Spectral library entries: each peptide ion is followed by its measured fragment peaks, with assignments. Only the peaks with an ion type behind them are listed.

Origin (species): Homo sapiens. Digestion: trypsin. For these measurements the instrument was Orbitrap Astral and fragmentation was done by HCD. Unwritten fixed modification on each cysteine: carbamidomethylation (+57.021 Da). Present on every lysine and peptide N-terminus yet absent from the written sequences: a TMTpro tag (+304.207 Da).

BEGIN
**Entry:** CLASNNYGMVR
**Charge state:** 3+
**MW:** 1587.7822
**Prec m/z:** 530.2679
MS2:
112.086 4.3 <imm. R-NH3>
136.075 27.6 <imm. Y>
158.092 5.0 <y1-NH3>
175.118 22.7 <y1>
189.068 4.7 <int. GM>
202.082 7.5 <int. SN>
257.160 8.7 <y2-NH3>
274.186 6.9 <y2>
305.213 4.5 <intact tag>
316.125 4.6 <int. SNN>
335.133 4.6 <int. NYG>
405.225 7.9 <y3>
437.248 11.0 <a1>
445.223 3.6 <y4-NH3>
462.248 51.7 <y4>
465.243 100.0 <b1>
524.591 4.4 <precursor-NH3 3+>
550.333 14.5 <a2>
578.328 50.0 <b2>
621.366 4.2 <a3>
625.313 15.7 <y5>
649.365 24.0 <b3>
718.384 3.1 <b4-H2O>
722.326 8.7 <y6-NH3>
736.398 6.3 <b4>
739.355 15.5 <y6>
850.443 4.0 <b5>
853.400 9.4 <y7>
923.401 15.0 <y8-NH3>
940.430 14.4 <y8>
941.430 16.6 <y8 M+1>
1011.466 2.6 <y9>
END
Confidence: confident, 99%

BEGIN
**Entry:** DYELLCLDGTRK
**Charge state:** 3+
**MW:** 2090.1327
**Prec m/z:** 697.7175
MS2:
136.077 17.3 <imm. Y>
383.247 100.0 <y4 2+>
420.241 68.4 <b1>
451.319 27.2 <y1>
565.295 11.9 <b2-H2O>
583.301 23.5 <b2>
712.346 19.5 <b3>
754.919 17.7 <y10 2+>
765.497 47.6 <y4>
825.428 48.3 <b4>
836.453 51.0 <y11 2+>
880.525 14.8 <y5>
938.515 18.4 <b5>
1153.637 17.0 <y7>
END
Confidence: confident, 99%